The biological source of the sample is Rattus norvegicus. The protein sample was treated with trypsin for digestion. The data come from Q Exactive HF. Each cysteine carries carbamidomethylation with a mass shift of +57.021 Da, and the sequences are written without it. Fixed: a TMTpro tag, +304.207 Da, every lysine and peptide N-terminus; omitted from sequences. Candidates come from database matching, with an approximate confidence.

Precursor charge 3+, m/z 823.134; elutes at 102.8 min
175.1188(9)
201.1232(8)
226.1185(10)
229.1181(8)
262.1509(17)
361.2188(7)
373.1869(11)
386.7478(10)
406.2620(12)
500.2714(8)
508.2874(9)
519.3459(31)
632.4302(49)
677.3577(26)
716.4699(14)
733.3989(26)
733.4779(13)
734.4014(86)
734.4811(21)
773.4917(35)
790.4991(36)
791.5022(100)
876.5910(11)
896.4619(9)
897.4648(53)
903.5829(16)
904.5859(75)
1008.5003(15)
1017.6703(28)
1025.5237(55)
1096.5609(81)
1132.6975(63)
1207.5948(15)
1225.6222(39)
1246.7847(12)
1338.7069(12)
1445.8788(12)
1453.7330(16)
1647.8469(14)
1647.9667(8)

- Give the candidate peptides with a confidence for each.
    TLLTGLLDLQAQYPQFVSR - 0.99

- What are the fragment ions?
  175.1188 -> y1; 262.1509 -> y2; 361.2188 -> y3; 373.1869 -> internal PQF; 406.2620 -> b1; 508.2874 -> y4; 519.3459 -> b2; 632.4302 -> b3; 733.3989 -> y6; 733.4779 -> b4; 790.4991 -> b5; 896.4619 -> y7; 903.5829 -> b6

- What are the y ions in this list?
  y1, y2, y3, y4, y6 and y7.

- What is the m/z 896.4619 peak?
  At m/z 896.4619 the ion is y7, which denotes the last 7 residues (YPQFVSR), charge 1+.